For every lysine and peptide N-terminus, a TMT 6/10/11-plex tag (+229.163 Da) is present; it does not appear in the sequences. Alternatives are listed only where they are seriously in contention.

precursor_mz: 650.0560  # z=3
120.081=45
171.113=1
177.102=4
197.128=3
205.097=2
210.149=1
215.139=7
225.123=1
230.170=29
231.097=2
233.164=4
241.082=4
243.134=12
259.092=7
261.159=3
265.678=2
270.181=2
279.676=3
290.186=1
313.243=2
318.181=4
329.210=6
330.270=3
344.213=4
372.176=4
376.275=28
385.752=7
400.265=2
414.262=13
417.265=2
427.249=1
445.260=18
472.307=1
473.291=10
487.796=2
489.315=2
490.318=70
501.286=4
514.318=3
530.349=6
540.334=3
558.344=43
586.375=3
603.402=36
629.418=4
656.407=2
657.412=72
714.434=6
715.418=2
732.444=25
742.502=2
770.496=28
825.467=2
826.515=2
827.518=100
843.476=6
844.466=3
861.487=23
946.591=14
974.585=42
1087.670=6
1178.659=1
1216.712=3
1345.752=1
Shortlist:
1. NTIVLGFLEELNK (confidence 0.99)
PTMs: only the fixed ones
Calculated mass: 1947.1447 Da
Share of listed intensity explained: 92%
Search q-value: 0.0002
Order not fixed by the main ion series: none
Peaks accounted for: 120.081 [Imm-F] | 171.113 [internal LG] | 177.102 [internal GF-CO] | 197.128 [internal TI-H2O] | 205.097 [internal GF] | 215.139 [internal TI] | 225.123 [internal LE-H2O] | 230.170 [intact tag] | 231.097 [internal EE-CO] | 233.164 [internal FL-CO] | 241.082 [internal EE-H2O] | 243.134 [internal LE] | 259.092 [internal EE] | 261.159 [internal FL] | 270.181 [internal VLG] | 318.181 [internal LGF] | 344.213 [b1] | 372.176 [internal LEE] | 376.275 [y1] | 417.265 [a2] | 427.249 [b2-H2O] | 445.260 [b2] | 472.307 [y2-H2O] | 473.291 [y2-NH3] | 490.318 [y2] | 530.349 [a3] | 540.334 [b3-H2O] | 558.344 [b3] | 586.375 [y3-NH3] | 603.402 [y3] | 629.418 [a4] | 657.412 [b4] | 714.434 [y4-H2O] | 715.418 [y4-NH3] | 732.444 [y4] | 742.502 [a5] | 770.496 [b5] | 827.518 [b6] | 843.476 [y5-H2O] | 844.466 [y5-NH3] | 861.487 [y5] | 946.591 [a7] | 974.585 [b7] | 1087.670 [b8] | 1178.659 [y8] | 1216.712 [b9] | 1345.752 [b10]

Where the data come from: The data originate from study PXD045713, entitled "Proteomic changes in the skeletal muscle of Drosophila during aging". organism=Drosophila melanogaster. Sample details: run type: fraction series; strain: w1118; material: thorax (skeletal muscle), male; mixed conditions: age 1 week and 8 weeks; fraction: 8. Protease: trypsin. Acquisition: HCD on Orbitrap Fusion.